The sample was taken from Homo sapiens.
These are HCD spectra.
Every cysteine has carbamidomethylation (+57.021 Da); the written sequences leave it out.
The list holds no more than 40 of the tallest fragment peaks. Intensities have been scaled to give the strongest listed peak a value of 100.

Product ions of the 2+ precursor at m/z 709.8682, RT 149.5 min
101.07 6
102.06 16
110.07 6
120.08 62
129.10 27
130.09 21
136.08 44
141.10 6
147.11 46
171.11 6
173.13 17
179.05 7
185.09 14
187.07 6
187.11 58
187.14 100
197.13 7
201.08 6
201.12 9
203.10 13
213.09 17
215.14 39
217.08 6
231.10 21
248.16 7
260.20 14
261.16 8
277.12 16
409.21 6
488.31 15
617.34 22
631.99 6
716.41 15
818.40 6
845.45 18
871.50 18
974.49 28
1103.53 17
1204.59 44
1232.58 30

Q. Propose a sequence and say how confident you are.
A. TLTEEEVEEVLK
Confidence: confident, 99%

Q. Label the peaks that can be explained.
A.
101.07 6 ?
102.06 16 imm. E
110.07 6 ?
120.08 62 ?
129.10 27 y1-H2O
130.09 21 y1-NH3
136.08 44 ?
141.10 6 ?
147.11 46 y1
171.11 6 ?
173.13 17 ?
179.05 7 ?
185.09 14 ?
187.07 6 ?
187.11 58 ?
187.14 100 a2
197.13 7 b2-H2O
201.08 6 ?
201.12 9 ?
203.10 13 int. TE-CO
213.09 17 int. TE-H2O
215.14 39 b2
217.08 6 ?
231.10 21 int. TE
248.16 7 ?
260.20 14 y2
261.16 8 ?
277.12 16 ?
409.21 6 ?
488.31 15 y4
617.34 22 y5
631.99 6 ?
716.41 15 y6
818.40 6 ?
845.45 18 y7
871.50 18 ?
974.49 28 y8
1103.53 17 y9
1204.59 44 y10
1232.58 30 ?

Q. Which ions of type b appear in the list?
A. b2.

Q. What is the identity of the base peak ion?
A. At m/z 187.14 the ion is a2, which denotes the first 2 residues (TL), charge 1+, minus CO.

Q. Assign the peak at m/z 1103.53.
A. Ion y9 is the peak at m/z 1103.53: the last 9 residues (EEEVEEVLK), charge 1+.

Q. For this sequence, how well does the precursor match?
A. Referenced to the computed m/z of 709.8667, the error is +2.1 ppm.